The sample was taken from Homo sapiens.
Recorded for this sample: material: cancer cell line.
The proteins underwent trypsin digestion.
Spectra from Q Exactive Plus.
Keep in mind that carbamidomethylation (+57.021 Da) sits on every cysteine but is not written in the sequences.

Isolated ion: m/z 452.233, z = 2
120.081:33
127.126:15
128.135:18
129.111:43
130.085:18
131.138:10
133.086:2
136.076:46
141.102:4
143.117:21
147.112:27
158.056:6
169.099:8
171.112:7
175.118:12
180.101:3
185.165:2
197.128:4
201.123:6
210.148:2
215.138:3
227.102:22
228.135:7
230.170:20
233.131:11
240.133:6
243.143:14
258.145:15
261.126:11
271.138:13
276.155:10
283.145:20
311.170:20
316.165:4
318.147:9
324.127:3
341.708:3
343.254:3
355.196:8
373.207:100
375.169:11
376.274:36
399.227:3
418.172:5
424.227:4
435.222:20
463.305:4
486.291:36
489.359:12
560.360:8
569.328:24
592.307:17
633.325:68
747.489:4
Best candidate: [Carbamyl]-GGIM[Oxidation]LPEK
Posterior probability: 85%
Modifications: carbamylation on the N-terminus and oxidation on M4
Elemental formula: C38H66N10O13S
Share of listed intensity explained: 42%
Species: Homo sapiens
Stretches of unproven order: G1-G2
Explained peaks:
y1 147.112
y2 276.155
y3 373.207
y4 486.291
y5 633.325
b2 158.056
b3 271.138
b4 418.172
y1-NH3 130.085
y2-H2O 258.145
y3-H2O 355.196
y5-CH4SO 569.328
a3 243.143
internal GIM[Oxidation] 318.147